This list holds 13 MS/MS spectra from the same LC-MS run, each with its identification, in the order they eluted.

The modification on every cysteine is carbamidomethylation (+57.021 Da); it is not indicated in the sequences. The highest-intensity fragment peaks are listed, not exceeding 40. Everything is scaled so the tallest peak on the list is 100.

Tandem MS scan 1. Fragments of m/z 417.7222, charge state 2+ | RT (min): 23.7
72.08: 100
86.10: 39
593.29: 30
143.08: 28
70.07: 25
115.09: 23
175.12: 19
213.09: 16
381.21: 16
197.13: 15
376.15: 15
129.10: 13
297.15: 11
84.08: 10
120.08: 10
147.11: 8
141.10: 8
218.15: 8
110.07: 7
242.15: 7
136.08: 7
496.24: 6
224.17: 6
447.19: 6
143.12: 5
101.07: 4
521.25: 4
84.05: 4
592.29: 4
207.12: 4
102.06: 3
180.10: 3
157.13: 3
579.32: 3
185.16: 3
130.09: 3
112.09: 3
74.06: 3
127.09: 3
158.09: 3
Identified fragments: 70.07 P immonium, 72.08 V immonium, 84.08 K-NH3 immonium, 115.09 a2, 129.10 y1-H2O, 130.09 y1-NH3, 136.08 Y immonium, 143.08 b2, 147.11 y1, 197.13 int VP, 213.09 int PD, 218.15 y2, 242.15 b3, 297.15 y5 2+, 376.15 int PDY, 381.21 y3, 447.19 int PDYA, 496.24 y4, 593.29 y5
Peptide call: AAVPDYAK (99%)
Modifications: none | Elemental formula: C38H59N9O12 | Precursor error: +1.8 ppm | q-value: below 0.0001 | Neutral mass: 833.430 Da

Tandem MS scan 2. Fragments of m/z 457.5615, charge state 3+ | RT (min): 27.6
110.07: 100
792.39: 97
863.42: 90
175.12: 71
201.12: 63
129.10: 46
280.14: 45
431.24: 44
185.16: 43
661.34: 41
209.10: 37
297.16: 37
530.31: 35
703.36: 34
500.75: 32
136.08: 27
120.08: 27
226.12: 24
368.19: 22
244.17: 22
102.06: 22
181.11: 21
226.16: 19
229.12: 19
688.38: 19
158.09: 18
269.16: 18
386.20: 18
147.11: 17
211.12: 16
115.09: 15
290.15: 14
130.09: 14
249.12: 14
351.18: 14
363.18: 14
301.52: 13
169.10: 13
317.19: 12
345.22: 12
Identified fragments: 102.06 E immonium, 110.07 H immonium, 158.09 y1-NH3, 175.12 y1, 181.11 int AH-CO, 201.12 a2, 209.10 int AH, 229.12 b2, 280.14 int AAH, 290.15 b6 2+, 317.19 y3, 351.18 int AAHA, 431.24 y4, 500.75 y9 2+, 530.31 y5, 661.34 y6, 792.39 y7, 863.42 y8
Peptide call: VEAAHAMMVNAAR (99%)
Modifications: none | Elemental formula: C56H95N19O17S2 | Precursor error: +2.3 ppm | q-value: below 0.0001 | Neutral mass: 1369.663 Da

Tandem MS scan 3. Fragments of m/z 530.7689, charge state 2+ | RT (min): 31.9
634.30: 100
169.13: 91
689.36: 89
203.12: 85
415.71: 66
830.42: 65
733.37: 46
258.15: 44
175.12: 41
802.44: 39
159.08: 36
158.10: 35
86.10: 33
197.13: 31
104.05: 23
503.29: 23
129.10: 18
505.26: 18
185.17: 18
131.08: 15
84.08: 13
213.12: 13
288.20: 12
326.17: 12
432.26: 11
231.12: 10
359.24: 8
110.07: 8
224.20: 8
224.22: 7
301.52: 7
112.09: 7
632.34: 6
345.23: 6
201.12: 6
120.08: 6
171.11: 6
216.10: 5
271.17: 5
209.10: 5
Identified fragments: 104.05 M immonium, 112.09 R-NH3 immonium, 169.13 int VP-CO, 171.11 int VA, 175.12 y1, 197.13 int VP, 203.12 a2, 231.12 b2, 326.17 int PVE, 345.23 y3, 415.71 y7 2+, 505.26 y4, 634.30 y5, 733.37 y6, 830.42 y7
Peptide call: MVPVECVAR (99%)
Modifications: only the fixed ones | Elemental formula: C44H77N13O13S2 | Precursor error: +2.6 ppm | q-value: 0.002 | Neutral mass: 1059.523 Da
Apparently also in the isolation window: SAVIGEAGSLR, 2+, precursor 530.29. Ions: 159.08 b2, 258.15 b3, 288.20 y2, 432.26 y4, 503.29 y5, 632.34 y6, 689.36 y7, 802.44 y8

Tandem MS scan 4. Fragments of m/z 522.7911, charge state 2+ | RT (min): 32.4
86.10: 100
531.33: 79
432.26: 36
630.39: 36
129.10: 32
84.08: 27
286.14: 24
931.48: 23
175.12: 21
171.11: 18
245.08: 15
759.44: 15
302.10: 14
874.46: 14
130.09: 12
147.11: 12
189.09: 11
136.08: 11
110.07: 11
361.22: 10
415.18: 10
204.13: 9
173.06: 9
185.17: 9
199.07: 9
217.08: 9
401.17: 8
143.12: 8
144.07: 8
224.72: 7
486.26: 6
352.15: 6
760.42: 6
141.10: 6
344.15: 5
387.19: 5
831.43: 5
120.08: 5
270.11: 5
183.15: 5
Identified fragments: 86.10 L/I immonium, 143.12 a2, 171.11 b2, 173.06 int GD, 175.12 y1, 217.08 int DE-CO, 245.08 int DE, 286.14 b3, 302.10 int GDE, 344.15 int DEV, 361.22 y3, 401.17 int GDEV, 415.18 b4, 432.26 y4, 531.33 y5, 630.39 y6, 759.44 y7, 874.46 y8, 931.48 y9
Peptide call: LGDEVVASVR (99%)
Modifications: none | Elemental formula: C44H77N13O16 | Precursor error: +6.2 ppm | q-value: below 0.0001 | Neutral mass: 1043.568 Da

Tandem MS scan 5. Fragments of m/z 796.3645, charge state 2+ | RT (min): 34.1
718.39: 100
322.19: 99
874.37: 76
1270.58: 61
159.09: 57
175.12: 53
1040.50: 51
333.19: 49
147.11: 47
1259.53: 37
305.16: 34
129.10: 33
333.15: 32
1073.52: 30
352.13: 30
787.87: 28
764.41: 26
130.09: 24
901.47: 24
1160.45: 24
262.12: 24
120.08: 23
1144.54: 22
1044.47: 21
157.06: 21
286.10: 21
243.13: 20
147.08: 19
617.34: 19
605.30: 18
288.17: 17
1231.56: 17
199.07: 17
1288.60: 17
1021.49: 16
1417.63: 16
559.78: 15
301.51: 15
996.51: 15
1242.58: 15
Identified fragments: 120.08 F immonium, 129.10 y1-H2O, 130.09 y1-NH3, 147.08 a2, 147.11 y1, 157.06 b2-H2O, 159.09 W immonium, 286.10 b3-H2O, 333.15 int FGQ, 333.19 y2, 617.34 y5, 764.41 y6, 901.47 y7, 1073.52 y9, 1144.54 y10, 1160.45 b12, 1259.53 b13, 1270.58 y12-H2O, 1288.60 y12, 1417.63 y13
Peptide call: SSEGSAGDHFGQVWK (99%)
Modifications: none | Elemental formula: C69H98N20O24 | Precursor error: +5.1 ppm | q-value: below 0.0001 | Neutral mass: 1590.714 Da

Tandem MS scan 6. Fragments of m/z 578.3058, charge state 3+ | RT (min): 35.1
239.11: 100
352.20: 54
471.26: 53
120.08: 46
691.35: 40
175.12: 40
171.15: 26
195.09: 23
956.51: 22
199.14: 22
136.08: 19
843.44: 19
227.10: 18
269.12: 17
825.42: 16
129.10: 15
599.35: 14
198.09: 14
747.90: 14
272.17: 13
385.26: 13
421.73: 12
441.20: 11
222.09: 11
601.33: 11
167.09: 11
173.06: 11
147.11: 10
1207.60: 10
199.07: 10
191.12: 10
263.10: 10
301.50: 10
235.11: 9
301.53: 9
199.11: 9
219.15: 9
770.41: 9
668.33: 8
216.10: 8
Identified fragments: 175.12 y1, 199.11 int PE-CO, 227.10 int PE, 239.11 b2, 352.20 b3, 421.73 y7 2+, 441.20 int PEVD, 471.26 y8 2+, 668.33 int PAERVD, 691.35 y12 2+, 747.90 y13 2+, 825.42 y7-NH3
Peptide call: THLPEVDVPAERVDR (90%)
Modifications: none | Elemental formula: C74H121N23O25 | Precursor error: +3.0 ppm | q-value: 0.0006 | Neutral mass: 1731.896 Da
Apparently also in the isolation window: VVINQSELPR, 2+, precursor 577.83. Ions: 199.14 b2, 272.17 y2, 385.26 y3, 601.33 y5, 843.44 y7, 956.51 y8

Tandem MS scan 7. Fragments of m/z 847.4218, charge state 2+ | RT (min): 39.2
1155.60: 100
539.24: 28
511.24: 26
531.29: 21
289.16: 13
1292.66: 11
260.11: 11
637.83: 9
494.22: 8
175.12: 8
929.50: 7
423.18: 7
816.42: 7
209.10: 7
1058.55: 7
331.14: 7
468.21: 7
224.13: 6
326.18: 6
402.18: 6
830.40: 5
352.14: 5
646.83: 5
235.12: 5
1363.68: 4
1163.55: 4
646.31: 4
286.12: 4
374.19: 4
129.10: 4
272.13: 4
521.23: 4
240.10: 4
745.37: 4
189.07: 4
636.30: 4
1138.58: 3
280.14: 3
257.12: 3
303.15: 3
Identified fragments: 175.12 y1, 189.07 b2, 209.10 int AH, 235.12 int HP, 260.11 b3, 272.13 y2-NH3, 280.14 int AAH, 289.16 y2, 303.15 a4, 331.14 b4, 374.19 a5, 402.18 b5, 511.24 a6, 521.23 b6-H2O, 531.29 y4, 539.24 b6, 636.30 b7, 637.83 y11-H2O 2+, 646.31 y5, 646.83 y11 2+, 745.37 y6, 816.42 y7, 929.50 y8, 1058.55 y9, 1138.58 y10-NH3, 1155.60 y10, 1163.55 b12, 1292.66 y11, 1363.68 y12
Peptide call: GMAAAHPELAVDIENR (99%)
Modifications: none | Elemental formula: C71H116N22O24S | Precursor error: +2.2 ppm | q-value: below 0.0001 | Neutral mass: 1692.829 Da

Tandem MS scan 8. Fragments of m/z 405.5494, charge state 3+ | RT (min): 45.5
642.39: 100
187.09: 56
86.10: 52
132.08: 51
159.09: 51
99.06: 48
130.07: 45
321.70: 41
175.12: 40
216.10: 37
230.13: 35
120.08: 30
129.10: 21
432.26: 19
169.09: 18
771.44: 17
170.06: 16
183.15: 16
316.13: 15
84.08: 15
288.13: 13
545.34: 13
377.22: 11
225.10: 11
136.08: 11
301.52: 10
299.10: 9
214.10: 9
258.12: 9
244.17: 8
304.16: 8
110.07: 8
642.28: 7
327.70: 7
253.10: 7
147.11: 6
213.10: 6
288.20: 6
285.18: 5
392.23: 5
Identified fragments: 84.08 K-NH3 immonium, 86.10 L/I immonium, 159.09 W immonium, 175.12 y1, 230.13 a2, 258.12 b2, 288.13 int WE-CO, 304.16 y2, 316.13 int WE, 321.70 y5 2+, 377.22 y6-H2O 2+, 432.26 y3, 545.34 y4, 642.39 y5, 771.44 y6
Peptide call: AWWEPLKER (98%)
Modifications: none | Elemental formula: C58H83N15O14 | Precursor error: +1.6 ppm | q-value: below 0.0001 | Neutral mass: 1213.626 Da

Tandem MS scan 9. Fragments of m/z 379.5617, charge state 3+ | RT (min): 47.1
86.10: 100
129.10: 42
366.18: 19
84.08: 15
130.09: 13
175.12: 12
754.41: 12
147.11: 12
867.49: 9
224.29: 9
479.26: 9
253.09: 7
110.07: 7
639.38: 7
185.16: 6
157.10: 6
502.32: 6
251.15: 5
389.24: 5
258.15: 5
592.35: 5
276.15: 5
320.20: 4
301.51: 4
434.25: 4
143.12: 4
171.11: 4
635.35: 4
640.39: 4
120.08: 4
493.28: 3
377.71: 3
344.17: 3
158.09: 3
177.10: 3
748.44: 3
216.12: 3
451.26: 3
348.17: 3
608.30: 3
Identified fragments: 84.08 K-NH3 immonium, 86.10 L/I immonium, 110.07 H immonium, 129.10 y1-H2O, 130.09 y1-NH3, 143.12 a2, 147.11 y1, 157.10 int GV, 171.11 b2, 251.15 int HL, 253.09 int DH, 258.15 y2-H2O, 276.15 y2, 320.20 y5 2+, 366.18 int IDH, 377.71 y6 2+, 389.24 y3, 434.25 y7 2+, 479.26 int IDHL, 493.28 int HLLE, 502.32 y4, 635.35 b6, 639.38 y5, 748.44 b7, 754.41 y6, 867.49 y7
Peptide call: LGVIDHLLEK (99%)
Modifications: none | Elemental formula: C52H89N13O15 | Precursor error: +2.8 ppm | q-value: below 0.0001 | Neutral mass: 1135.663 Da

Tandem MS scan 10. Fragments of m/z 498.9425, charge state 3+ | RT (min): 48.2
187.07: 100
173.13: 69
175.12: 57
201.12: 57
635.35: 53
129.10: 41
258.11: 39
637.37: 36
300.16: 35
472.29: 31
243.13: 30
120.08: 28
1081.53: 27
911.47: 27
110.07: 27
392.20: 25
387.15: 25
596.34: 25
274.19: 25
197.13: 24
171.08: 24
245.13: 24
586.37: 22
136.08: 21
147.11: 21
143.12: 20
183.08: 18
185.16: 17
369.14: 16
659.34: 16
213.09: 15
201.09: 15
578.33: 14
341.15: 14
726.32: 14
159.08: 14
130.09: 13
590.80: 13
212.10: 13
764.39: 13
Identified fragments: 120.08 F immonium, 129.10 y1-H2O, 130.09 y1-NH3, 147.11 y1, 159.08 a2, 187.07 b2, 197.13 y3 2+, 392.20 int PFF, 596.34 b6-H2O, 637.37 y5
Peptide call: EGVKLSPM[Oxidation]PFFVK (90%)
Modifications: oxidation on M8 | Elemental formula: C71H111N15O18S | Precursor error: +7.0 ppm | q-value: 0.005 | Neutral mass: 1493.806 Da

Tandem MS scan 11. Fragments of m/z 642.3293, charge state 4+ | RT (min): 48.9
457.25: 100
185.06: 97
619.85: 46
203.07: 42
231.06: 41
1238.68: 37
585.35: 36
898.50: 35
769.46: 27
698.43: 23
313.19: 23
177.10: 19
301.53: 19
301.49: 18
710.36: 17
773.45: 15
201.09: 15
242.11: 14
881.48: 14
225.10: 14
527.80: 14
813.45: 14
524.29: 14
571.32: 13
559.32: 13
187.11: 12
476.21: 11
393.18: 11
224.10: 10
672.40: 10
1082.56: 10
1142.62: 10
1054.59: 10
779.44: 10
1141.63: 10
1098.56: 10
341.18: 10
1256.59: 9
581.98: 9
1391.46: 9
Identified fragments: 187.11 int SV, 201.09 int EA, 203.07 a2, 224.10 int PSG-H2O, 225.10 int HS, 231.06 b2, 242.11 int PSG, 341.18 int PSGV, 457.25 y4, 527.80 y10 2+, 571.32 y11 2+, 585.35 y5, 619.85 y12 2+, 698.43 y6, 769.46 y7, 881.48 y17 2+, 898.50 y8, 1054.59 y10, 1141.63 y11, 1238.68 y12
Peptide call: DDGGDVFVHSSVLPSGVEALKPGQR (90%)
Modifications: none | Elemental formula: C111H176N32O38 | Precursor error: +2.2 ppm | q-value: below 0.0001 | Neutral mass: 2565.288 Da

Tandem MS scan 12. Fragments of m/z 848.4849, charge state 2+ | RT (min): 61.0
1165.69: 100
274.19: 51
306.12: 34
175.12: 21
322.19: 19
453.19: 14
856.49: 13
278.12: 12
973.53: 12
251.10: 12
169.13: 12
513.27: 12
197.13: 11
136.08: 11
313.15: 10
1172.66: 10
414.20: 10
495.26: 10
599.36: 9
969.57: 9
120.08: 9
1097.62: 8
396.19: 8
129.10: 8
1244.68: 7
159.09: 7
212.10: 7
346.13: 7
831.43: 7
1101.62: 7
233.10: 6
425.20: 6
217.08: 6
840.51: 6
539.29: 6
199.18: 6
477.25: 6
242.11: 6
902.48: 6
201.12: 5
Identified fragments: 169.13 int VP-CO, 175.12 y1, 197.13 int VP, 201.12 int TV, 242.11 b3-H2O, 274.19 y2, 313.15 b4-H2O, 414.20 b5-H2O, 513.27 b6-H2O, 599.36 y5, 856.49 y8, 969.57 y9, 1097.62 b12, 1165.69 y11
Peptide call: TTGATVPVLGSIPIDVR (90%)
Modifications: none | Elemental formula: C75H130N20O24 | Precursor error: -0.8 ppm | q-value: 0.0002 | Neutral mass: 1694.955 Da

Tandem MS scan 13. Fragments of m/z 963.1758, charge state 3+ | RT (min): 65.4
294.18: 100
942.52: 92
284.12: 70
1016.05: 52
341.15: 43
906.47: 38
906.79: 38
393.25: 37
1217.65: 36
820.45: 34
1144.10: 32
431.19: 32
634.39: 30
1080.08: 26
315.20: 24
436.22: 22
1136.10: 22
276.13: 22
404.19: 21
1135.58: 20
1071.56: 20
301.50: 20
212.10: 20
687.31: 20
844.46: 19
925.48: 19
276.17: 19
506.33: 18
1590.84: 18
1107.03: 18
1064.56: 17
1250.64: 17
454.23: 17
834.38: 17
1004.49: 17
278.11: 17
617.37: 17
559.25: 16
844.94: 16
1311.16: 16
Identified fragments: 212.10 int GPG, 276.13 int FQ, 276.17 y2-H2O, 284.12 int PGE, 294.18 y2, 341.15 int GPGE, 393.25 y3, 404.19 int FQQ, 431.19 int PGEF, 436.22 b5-H2O, 454.23 b5, 506.33 y4, 559.25 int PGEFQ, 617.37 y5-NH3, 634.39 y5, 687.31 int PGEFQQ, 820.45 y7, 844.46 y15 2+, 906.47 y24 3+, 925.48 y25 3+, 942.52 y17 2+, 1004.49 b9, 1016.05 y18 2+, 1071.56 y19-NH3 2+, 1080.08 y19 2+, 1135.58 y20-NH3 2+, 1144.10 y20 2+, 1217.65 y21 2+
Peptide call: IGPGEFQQFPVSLGRLPEDADQLVFK (90%)
Modifications: none | Elemental formula: C133H203N33O39 | Precursor error: +4.8 ppm | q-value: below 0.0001 | Neutral mass: 2886.506 Da

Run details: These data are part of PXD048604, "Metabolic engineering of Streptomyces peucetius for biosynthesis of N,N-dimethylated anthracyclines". Sampled organism(s): Streptomyces peucetius subsp. caesius. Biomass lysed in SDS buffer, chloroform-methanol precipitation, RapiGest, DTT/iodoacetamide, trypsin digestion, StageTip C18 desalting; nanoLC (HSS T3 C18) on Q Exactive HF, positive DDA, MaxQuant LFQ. Proteolysis was carried out with trypsin. Fragmentation: HCD; instrument: Q Exactive HF.